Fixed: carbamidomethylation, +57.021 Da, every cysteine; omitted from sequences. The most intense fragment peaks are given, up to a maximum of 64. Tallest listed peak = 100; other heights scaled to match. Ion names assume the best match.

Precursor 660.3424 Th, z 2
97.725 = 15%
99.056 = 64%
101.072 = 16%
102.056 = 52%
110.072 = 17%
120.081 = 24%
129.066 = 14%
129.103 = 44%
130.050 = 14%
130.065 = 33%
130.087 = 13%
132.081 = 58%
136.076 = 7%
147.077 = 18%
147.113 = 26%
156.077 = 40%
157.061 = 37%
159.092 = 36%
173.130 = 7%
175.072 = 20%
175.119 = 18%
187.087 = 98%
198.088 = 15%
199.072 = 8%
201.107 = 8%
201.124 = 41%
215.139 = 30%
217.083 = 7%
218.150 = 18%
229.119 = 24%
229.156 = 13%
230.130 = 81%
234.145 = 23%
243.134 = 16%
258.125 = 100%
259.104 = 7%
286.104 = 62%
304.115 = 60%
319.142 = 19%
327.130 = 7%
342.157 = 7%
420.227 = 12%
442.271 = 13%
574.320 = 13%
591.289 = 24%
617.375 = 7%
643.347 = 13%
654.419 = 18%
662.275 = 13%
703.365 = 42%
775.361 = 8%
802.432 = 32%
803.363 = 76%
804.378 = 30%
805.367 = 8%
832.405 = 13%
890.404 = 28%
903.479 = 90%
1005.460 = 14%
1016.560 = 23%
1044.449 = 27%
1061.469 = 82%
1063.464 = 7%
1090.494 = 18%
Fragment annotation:
- 147.11: y1 +K
- 218.15: y2 +A
- 574.32: y5 +DQI
- 703.37: y6 +E
- 802.43: y7 +V
- 903.48: y8 +T
- 1016.56: y9 +I
- 175.07: b2 +SS
- 304.12: b3 +E
- 129.10: y1-H2O
- 130.09: y1-NH3
- 201.12: y2-NH3
- 442.27: y4-NH3
- 157.06: b2-H2O
- 286.10: b3-H2O
- 147.08: a2
- 101.07: imm Q
- 102.06: imm E
Ranked matches:
- SSEITVEDQIAK, probability 99%
Modifications: none
Chemical formula: C55H94N14O23
Monoisotopic mass: 1318.6616 Da
Error: +6.5 ppm
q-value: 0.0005
Precursor neutral mass: 1318.670 Da
Termini: one end was not made by the enzyme

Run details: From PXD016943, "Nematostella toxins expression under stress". The sample was taken from Nematostella vectensis. The study asks how abiotic stress affects venom (toxin) production in the sea anemone Nematostella vectensis from populations along a latitudinal cline. For proteomics, female polyps from a Massachusetts and a North Carolina population were exposed to a combined stress (heat, salinity, UV) or kept at control conditions, and their proteomes were compared by label-free quantification, with control and stress samples run in pairs and technical triplicates. Sample details: material: whole polyps (3 females pooled); strain: North Carolina population; treatment: control (20 °C, normal conditions). The peptides result from digestion with trypsin. Instrument: Q Exactive, HCD.